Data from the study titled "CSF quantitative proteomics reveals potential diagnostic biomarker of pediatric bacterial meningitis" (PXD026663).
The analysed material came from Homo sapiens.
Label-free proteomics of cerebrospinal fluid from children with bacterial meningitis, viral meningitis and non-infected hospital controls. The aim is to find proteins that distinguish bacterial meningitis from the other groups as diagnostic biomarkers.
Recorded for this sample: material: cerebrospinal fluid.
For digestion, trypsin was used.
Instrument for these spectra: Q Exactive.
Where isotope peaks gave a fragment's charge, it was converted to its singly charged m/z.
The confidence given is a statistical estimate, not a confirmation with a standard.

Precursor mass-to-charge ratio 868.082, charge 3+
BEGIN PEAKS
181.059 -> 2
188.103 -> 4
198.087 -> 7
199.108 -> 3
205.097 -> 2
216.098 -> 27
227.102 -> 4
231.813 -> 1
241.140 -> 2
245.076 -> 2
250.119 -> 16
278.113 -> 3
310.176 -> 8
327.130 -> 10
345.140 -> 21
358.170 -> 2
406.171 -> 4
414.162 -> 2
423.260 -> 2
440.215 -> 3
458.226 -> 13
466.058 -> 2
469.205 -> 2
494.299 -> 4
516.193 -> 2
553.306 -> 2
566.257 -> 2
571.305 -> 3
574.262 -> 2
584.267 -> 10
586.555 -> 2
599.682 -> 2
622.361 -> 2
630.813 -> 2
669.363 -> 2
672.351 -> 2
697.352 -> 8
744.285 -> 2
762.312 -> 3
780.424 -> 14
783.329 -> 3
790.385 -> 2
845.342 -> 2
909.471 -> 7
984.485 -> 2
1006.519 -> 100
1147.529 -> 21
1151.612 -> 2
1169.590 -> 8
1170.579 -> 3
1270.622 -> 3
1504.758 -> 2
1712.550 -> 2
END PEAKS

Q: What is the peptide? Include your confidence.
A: NTEILTGSWSDQTYPEGTQAIYK
Estimated confidence: 0.99

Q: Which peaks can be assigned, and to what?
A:
188.103  a2+
198.087  b2-H2O+
199.108  int PE-CO
216.098  b2+
227.102  int PE
310.176  y2+
327.130  b3-H2O+
345.140  b3+
358.170  int GTQA
423.260  y3+
440.215  b4-H2O+
458.226  b4+
494.299  y4+
553.306  b5-H2O+
571.305  b5+
584.267  int PEGTQA
622.361  y5+
672.351  b6+
780.424  y7+
909.471  y8+
984.485  b9-H2O+
1006.519  y9+
1169.590  y10+
1270.622  y11+

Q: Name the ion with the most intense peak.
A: The peak at m/z 1006.519 comes from y9+, that is, the last 9 residues (PEGTQAIYK), charge 1+.

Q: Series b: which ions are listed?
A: b2, b3, b4, b5 and b6.

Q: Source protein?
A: Complement factor H (CFH, P08603), residues 29 to 51.